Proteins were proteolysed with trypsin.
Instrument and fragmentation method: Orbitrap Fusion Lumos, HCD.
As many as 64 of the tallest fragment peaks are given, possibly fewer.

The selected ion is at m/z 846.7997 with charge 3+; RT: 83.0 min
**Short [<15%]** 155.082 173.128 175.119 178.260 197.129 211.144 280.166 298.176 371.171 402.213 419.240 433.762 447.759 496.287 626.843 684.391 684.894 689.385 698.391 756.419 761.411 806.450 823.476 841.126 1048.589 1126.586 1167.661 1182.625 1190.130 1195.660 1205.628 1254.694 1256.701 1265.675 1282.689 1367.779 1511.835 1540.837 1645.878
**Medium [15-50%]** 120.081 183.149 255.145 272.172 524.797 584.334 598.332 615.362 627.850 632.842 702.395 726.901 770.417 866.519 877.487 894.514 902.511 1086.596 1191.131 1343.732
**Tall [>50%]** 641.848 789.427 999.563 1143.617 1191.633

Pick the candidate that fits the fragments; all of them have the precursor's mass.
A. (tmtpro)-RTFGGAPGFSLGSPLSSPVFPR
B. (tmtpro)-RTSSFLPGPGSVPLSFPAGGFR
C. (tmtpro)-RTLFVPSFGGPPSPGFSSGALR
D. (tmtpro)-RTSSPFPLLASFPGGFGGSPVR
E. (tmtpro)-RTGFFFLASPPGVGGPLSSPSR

(tmtpro)-RTFGGAPGFSLGSPLSSPVFPR, candidate A. Matched b and y ions stand at 25 for A, 3 for B, 2 for C, 2 for D and 2 for E.

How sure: 99%
Ions assigned: 175.119 -> y1 +R, 272.172 -> y2 +P, 419.240 -> y3 +F, 615.362 -> y5 +PV, 702.395 -> y6 +S, 789.427 -> y7 +S, 902.511 -> y8 +L, 999.563 -> y9 +P, 1086.596 -> y10 +S, 1143.617 -> y11 +G, 1256.701 -> y12 +L, 1343.732 -> y13 +S, 823.476 -> b5, 894.514 -> b6 +A, 447.759 -> b6^2, 496.287 -> b7^2 +P, 1048.589 -> b8 +G, 524.797 -> b8^2, 1195.660 -> b9 +F, 598.332 -> b9^2, 1282.689 -> b10 +S, 641.848 -> b10^2, 698.391 -> b11^2 +L, 726.901 -> b12^2 +G, 770.417 -> b13^2 +S, 255.145 -> y2-17, 402.213 -> y3-17, 1126.586 -> y11-17, 806.450 -> b5-17, 877.487 -> b6-17, 632.842 -> b10-18^2, 689.385 -> b11-18^2, 761.411 -> b13-18^2, 866.519 -> a6, 1167.661 -> a9, 1254.694 -> a10, 841.126 -> prec-17^3, 155.082 -> internal-PG, 183.149 -> internal-PL-28, 197.129 -> internal-PV, 211.144 -> internal-PL, 280.166 -> internal-SPL-18, 298.176 -> internal-SPL, 120.081 -> immonium F